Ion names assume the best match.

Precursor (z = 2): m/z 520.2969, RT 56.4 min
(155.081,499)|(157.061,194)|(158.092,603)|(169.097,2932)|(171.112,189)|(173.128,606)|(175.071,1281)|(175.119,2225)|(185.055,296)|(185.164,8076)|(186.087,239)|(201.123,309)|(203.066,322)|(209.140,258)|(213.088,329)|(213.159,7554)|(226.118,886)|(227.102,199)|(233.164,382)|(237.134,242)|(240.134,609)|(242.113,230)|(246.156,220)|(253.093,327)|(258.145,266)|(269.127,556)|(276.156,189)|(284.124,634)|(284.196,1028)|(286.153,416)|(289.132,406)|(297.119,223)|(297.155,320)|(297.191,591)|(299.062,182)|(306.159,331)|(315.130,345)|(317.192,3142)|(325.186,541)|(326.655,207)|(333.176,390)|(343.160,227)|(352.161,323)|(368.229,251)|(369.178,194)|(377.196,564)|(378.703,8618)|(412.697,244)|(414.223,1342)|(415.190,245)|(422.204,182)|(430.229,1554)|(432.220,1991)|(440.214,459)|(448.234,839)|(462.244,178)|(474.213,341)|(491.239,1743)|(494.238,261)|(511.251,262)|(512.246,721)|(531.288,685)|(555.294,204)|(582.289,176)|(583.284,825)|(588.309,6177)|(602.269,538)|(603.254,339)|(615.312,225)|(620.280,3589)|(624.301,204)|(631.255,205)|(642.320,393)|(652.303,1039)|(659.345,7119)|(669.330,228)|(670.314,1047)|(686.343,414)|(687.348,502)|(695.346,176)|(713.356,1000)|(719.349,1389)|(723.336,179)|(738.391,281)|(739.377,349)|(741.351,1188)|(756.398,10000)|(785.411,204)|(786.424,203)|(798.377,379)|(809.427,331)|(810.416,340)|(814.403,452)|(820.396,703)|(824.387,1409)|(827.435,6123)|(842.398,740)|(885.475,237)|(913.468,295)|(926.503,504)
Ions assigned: 175.119 -> y1 +R | 246.156 -> y2 +A | 317.192 -> y3 +A | 432.220 -> y4 +D | 531.288 -> y5 +V | 588.309 -> y6 +G | 659.345 -> y7 +A | 756.398 -> y8 +P | 378.703 -> y8 2+ | 827.435 -> y9 +A | 414.223 -> y9 2+ | 926.503 -> y10 +V | 213.159 -> b2 +LV | 284.196 -> b3 +A | 158.092 -> y1-NH3 | 415.190 -> y4-NH3 | 642.320 -> y7-NH3 | 738.391 -> y8-H2O | 739.377 -> y8-NH3 | 809.427 -> y9-H2O | 810.416 -> y9-NH3 | 185.164 -> a2 | 169.097 -> int(AP) | 171.112 -> int(VA) | 226.118 -> int(PAG) | 240.134 -> int(APA) | 297.155 -> int(APAG) | 325.186 -> int(PAGV) | 343.160 -> int(AGVD) | 440.214 -> int(PAGVD) | 511.251 -> int(PAGVDA)
Candidates, best first: {"LVAPAGVDAAR": "99%"}
Elemental formula: C45H78N14O14
Matched intensity: 67%
Cleavages seen: 10 of 10
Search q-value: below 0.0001
Organism: Ruegeria pomeroyi

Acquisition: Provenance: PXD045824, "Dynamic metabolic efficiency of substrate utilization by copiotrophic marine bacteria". Organisms in this study: Alteromonas macleodii and Ruegeria pomeroyi DSS-3. Sample conditions: strain: DSS-3; material: cells; medium: acetate. The proteins underwent trypsin digestion. The data come from Orbitrap Fusion.